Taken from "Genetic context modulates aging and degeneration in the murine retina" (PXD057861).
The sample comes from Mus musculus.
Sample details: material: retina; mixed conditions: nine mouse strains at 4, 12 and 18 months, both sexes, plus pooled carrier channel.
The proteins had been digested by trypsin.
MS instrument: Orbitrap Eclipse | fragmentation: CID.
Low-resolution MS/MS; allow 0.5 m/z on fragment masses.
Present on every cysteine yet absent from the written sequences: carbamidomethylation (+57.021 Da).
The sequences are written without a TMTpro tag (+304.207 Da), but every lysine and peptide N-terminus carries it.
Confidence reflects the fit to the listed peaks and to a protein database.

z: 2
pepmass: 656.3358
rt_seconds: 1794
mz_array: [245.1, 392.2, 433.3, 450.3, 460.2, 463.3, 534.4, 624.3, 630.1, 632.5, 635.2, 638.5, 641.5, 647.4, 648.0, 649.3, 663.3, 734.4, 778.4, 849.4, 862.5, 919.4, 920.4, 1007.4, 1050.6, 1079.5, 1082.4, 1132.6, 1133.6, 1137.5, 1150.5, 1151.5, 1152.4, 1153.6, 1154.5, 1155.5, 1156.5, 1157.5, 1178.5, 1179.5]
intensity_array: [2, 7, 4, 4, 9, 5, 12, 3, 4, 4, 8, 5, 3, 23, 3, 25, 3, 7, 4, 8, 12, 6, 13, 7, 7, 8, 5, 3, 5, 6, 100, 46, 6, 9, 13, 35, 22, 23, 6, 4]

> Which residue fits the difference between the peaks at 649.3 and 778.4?
Delta = 129.1; match: glutamate (E) (residue mass 129.0).

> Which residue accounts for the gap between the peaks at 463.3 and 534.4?
Observed 71.1, residue mass 71.0, matched to alanine (A).

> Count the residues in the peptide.
Residues: 10.

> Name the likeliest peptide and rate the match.
SAAEAQGMSR
Confidence: 99%

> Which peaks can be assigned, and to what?
  450.3 y4
  649.3 y6
  778.4 y7
  849.4 y8
  920.4 y9
  392.2 b1
  463.3 b2
  534.4 b3
  663.3 b4
  734.4 b5
  862.5 b6
  919.4 b7
  1050.6 b8
  1137.5 b9
  245.1 y2-NH3
  433.3 y4-NH3
  647.4 precursor-H2O(2+)

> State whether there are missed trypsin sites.
Missed cleavages: none.